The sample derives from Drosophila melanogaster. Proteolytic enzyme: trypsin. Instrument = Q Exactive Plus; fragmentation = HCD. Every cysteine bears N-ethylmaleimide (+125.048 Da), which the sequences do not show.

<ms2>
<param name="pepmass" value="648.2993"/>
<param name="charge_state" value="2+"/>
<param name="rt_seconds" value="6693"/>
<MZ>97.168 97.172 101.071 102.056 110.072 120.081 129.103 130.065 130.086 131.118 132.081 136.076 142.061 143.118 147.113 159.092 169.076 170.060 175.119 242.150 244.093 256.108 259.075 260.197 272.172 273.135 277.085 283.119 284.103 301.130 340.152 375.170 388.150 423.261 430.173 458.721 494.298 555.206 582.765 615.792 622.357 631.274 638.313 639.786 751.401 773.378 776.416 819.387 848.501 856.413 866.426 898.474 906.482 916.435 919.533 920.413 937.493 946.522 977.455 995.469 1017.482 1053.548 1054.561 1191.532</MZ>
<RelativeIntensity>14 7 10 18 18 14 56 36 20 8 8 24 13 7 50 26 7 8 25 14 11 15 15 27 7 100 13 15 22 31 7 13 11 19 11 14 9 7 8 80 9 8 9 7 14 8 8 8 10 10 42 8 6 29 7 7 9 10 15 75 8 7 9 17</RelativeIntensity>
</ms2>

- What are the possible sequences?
  NWEDEQAYLK
Assignment confidence: high, 99%

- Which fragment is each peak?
  273.135,a(2)
995.469,y(8)
129.103,y(1)-H2O
147.113,y(1)
866.426,y(7)
301.130,b(2)
260.197,y(2)
159.092,imm(W)
136.076,imm(Y)
284.103,b(2)-NH3
130.086,y(1)-NH3
423.261,y(3)
102.056,imm(E)
283.119,b(2)-H2O
977.455,y(8)-H2O
751.401,y(6)
430.173,b(3)
101.071,imm(Q)
494.298,y(4)
622.357,y(5)
582.765,y(9)-NH3^2+
639.786,prec-NH3^2+